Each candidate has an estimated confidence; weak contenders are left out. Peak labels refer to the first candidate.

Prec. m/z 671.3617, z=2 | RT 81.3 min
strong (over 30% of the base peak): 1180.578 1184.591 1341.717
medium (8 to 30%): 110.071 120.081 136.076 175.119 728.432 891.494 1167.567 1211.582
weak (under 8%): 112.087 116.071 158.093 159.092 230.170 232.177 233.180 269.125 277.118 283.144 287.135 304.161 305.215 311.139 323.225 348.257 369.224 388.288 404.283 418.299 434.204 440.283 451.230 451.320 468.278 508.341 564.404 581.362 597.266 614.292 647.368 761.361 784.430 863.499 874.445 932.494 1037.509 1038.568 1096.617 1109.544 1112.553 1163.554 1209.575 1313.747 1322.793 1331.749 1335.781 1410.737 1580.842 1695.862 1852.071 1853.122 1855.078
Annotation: 112.087: R-NH3 immonium, 120.081: F immonium, 136.076: Y immonium, 158.093: y1-NH3, 175.119: y1, 287.135: y2-NH3, 304.161: y2, 305.215: whole tag, 434.204: y3-NH3, 440.283: a1, 451.230: y3, 468.278: b1, 581.362: b2, 597.266: y4-NH3, 614.292: y4, 728.432: b3, 761.361: y5, 863.499: a4, 874.445: y6, 891.494: b4, 1038.568: b5, 1341.717: p
Hits:
1. (+304.21)-YLFYFER | 99%
PTMs: a TMTpro tag on the N-terminus
Elemental formula: C61[13C]7H93N11[15N]2O15
Share of listed intensity explained: 40%
Backbone bonds with an ion: 6 of 6
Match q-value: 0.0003
Protein match: E3 ubiquitin-protein ligase ARIH2 (Arih2, A0A8I6A0Y1)
Residues: 368-374
Protein's organism: Rattus norvegicus
Measured neutral mass: 1340.709 Da

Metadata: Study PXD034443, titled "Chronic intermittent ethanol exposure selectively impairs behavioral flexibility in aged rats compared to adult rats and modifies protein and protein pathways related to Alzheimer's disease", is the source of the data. Taxon: Rattus norvegicus. Sample conditions: material: hippocampus; time: aged (70 weeks old at start); tmt mix: ethanol gavage and water gavage rats; fraction: 15. Proteins were cut into peptides with trypsin. Instrument = Q Exactive HF.